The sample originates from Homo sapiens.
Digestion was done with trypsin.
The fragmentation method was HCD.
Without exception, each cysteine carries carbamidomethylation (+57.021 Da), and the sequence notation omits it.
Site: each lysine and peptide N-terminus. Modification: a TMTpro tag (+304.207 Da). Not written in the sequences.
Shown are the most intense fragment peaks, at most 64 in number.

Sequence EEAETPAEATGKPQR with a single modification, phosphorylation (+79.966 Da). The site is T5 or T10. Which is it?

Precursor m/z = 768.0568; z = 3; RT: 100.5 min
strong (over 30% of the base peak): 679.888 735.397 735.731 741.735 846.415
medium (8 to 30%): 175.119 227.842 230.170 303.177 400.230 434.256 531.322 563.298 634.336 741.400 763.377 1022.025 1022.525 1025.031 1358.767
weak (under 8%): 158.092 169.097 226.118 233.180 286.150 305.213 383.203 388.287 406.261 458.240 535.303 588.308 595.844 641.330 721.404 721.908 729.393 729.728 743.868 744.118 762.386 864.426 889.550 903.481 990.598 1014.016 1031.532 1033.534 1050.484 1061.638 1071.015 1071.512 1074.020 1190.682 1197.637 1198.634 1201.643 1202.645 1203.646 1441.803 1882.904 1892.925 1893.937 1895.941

The observation of y7^2 at 531.322, y10^2 at 679.888 and y10 at 1358.767 is consistent with T5 and inconsistent with T10. Localized to T5: EEAET[+79.9663]PAEATGKPQR.

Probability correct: 99%
Ion assignments: 175.119 (y1), 303.177 (y2), 400.230 (y3), 889.550 (y5), 990.598 (y6), 1061.638 (y7), 531.322 (y7^2), 1190.682 (y8), 595.844 (y8^2), 1358.767 (y10), 679.888 (y10^2), 434.256 (b1), 563.298 (b2), 634.336 (b3), 763.377 (b4), 158.092 (y1-NH3), 286.150 (y2-NH3), 383.203 (y3-NH3), 1441.803 (y11-H3PO4), 721.404 (y11-H3PO4^2), 846.415 (b5-H3PO4), 406.261 (a1), 535.303 (a2), 735.397 (parent-H3PO4^3), 762.386 (parent-NH3^3), 169.097 (internal PA), 226.118 (internal PQ), 305.213 (whole tag), 721.908 (y11-H3PO4^2 M+1), 735.731 (parent-H3PO4^3 M+1)